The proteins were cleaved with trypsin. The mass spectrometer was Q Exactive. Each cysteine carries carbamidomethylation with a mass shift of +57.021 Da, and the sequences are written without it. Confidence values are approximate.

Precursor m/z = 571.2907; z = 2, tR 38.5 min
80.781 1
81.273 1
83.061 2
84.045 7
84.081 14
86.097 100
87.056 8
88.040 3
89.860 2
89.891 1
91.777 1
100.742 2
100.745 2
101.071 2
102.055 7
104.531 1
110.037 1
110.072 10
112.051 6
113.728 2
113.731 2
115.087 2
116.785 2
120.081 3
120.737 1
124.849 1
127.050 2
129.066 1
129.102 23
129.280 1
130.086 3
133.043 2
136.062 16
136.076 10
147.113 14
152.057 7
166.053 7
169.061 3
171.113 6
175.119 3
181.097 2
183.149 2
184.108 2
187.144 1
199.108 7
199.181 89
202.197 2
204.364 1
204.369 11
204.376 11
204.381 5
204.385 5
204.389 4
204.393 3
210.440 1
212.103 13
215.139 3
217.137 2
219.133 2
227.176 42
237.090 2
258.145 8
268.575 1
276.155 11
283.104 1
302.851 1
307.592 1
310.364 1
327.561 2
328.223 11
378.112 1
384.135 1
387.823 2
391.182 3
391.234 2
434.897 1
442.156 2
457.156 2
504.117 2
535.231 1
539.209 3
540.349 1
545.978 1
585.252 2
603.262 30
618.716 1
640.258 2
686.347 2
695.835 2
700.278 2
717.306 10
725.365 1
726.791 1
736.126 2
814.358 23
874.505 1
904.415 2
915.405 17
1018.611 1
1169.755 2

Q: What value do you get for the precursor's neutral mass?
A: Neutral mass: 1140.567 Da; formula: (m/z − 1.00728) × 2.

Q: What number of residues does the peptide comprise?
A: The peptide has 10 residues.

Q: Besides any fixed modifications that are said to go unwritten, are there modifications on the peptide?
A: No, there is none to report.

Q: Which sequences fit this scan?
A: LITPNPDDEK (confidence 99%)

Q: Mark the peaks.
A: 84.045 immonium E-H2O, 84.081 immonium K-NH3, 86.097 immonium L/I, 87.056 immonium N, 88.040 immonium D, 102.055 immonium E, 129.102 y1-H2O, 130.086 y1-NH3, 147.113 y1, 171.113 int. TP-CO, 181.097 int. TP-H2O, 184.108 int. PN-CO, 187.144 int. IT-CO, 199.108 int. TP, 199.181 a2, 212.103 int. PN, 215.139 int. IT, 227.176 b2, 258.145 y2-H2O, 276.155 y2, 328.223 b3, 391.182 y3, 442.156 int. NPDD, 457.156 int. PDDE, 539.209 int. PNPDD, 585.252 y5-H2O, 603.262 y5, 700.278 y6-NH3, 717.306 y6, 814.358 y7, 915.405 y8

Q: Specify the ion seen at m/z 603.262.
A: The m/z 603.262 peak is y5, meaning the last 5 residues (PDDEK), charge 1+.

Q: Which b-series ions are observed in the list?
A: b2 and b3.